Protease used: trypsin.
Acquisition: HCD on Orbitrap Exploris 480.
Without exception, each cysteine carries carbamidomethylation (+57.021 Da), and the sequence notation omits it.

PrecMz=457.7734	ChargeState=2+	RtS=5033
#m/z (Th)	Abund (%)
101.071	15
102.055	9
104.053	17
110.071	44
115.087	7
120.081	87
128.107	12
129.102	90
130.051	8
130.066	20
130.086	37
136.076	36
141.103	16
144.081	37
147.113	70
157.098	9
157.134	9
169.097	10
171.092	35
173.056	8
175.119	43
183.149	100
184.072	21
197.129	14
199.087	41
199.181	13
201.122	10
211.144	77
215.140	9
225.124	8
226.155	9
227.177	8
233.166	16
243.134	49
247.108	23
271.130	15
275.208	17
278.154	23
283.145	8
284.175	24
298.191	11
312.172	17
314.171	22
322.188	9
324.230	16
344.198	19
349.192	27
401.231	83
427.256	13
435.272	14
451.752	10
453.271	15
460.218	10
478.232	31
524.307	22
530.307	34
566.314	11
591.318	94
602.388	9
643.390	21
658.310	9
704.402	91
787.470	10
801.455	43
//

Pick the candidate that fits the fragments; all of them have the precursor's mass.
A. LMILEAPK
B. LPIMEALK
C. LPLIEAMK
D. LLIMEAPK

C fits best. How many b and y ions does each candidate match? 3 for A, 7 for B, 10 for C and 4 for D.

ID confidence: 99%
Explained peaks: imm. E (102.055) | imm. M (104.053) | y1-H2O (129.102) | y1-NH3 (130.086) | y1 (147.113) | a2 (183.149) | int(LI-CO) (199.181) | b2 (211.144) | int(IE-CO) (215.140) | int(IE-H2O) (225.124) | int(LI) (227.177) | int(IE) (243.134) | y2 (278.154) | int(IEA) (314.171) | b3 (324.230) | y3 (349.192) | y7++ (401.231) | int(LIEA) (427.256) | int(PLIE) (453.271) | y4 (478.232) | int(PLIEA) (524.307) | y5 (591.318) | y6 (704.402) | y7 (801.455)